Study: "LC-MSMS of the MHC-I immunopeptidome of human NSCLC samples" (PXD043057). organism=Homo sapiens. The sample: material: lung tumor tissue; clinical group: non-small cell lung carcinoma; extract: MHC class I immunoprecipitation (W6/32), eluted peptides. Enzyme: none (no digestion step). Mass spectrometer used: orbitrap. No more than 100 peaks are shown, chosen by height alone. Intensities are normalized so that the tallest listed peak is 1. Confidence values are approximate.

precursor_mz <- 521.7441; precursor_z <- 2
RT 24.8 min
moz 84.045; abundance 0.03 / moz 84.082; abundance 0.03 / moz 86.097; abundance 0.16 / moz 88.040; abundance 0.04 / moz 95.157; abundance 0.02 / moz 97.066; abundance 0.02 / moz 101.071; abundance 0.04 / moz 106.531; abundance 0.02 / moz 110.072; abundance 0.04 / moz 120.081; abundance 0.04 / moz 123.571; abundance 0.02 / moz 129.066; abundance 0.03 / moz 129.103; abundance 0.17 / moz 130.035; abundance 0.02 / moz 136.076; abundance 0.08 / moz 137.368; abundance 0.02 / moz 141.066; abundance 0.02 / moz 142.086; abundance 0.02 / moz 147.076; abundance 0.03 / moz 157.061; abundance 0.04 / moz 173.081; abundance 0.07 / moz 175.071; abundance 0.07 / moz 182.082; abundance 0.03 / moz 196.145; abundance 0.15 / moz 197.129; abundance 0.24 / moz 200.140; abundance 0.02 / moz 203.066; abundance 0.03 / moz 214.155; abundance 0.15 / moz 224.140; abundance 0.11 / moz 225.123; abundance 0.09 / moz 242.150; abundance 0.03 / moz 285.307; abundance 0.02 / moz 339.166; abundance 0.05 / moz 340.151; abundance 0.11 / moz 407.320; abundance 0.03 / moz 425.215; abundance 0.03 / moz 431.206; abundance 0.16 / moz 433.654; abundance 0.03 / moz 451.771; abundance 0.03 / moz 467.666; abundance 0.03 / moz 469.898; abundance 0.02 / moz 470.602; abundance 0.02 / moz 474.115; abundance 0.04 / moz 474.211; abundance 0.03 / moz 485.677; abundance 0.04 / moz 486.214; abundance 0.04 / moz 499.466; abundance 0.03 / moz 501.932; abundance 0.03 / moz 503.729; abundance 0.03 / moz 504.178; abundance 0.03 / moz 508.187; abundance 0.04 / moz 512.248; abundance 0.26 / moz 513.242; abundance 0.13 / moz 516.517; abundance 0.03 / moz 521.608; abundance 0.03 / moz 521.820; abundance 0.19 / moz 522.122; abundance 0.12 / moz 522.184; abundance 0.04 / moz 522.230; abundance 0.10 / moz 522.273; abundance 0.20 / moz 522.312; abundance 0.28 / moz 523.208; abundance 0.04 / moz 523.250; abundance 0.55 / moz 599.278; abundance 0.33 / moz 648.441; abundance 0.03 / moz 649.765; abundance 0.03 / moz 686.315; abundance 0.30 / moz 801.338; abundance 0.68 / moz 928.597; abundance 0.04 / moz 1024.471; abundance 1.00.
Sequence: QLDSSSSRY (confidence 0.99)
Mods: none; Elemental formula: C42H67N13O18; Precursor mass error: +0.9 ppm; Intensity explained: 40%; Cleavages seen: 6 of 8; Measured neutral mass: 1041.474 Da
Fragment annotation:
m/z 84.045: imm Q-NH3
m/z 86.097: imm L/I
m/z 88.040: imm D
m/z 101.071: a1
m/z 136.076: imm Y
m/z 147.076: internal SS-CO
m/z 157.061: internal SS-H2O
m/z 175.071: internal SS
m/z 182.082: y1
m/z 203.066: internal DS
m/z 214.155: a2
m/z 224.140: b2-H2O
m/z 225.123: b2-NH3
m/z 242.150: b2
m/z 339.166: b3-H2O
m/z 340.151: b3-NH3
m/z 425.215: y3
m/z 431.206: b8²⁺
m/z 512.248: y4
m/z 599.278: y5
m/z 686.315: y6
m/z 801.338: y7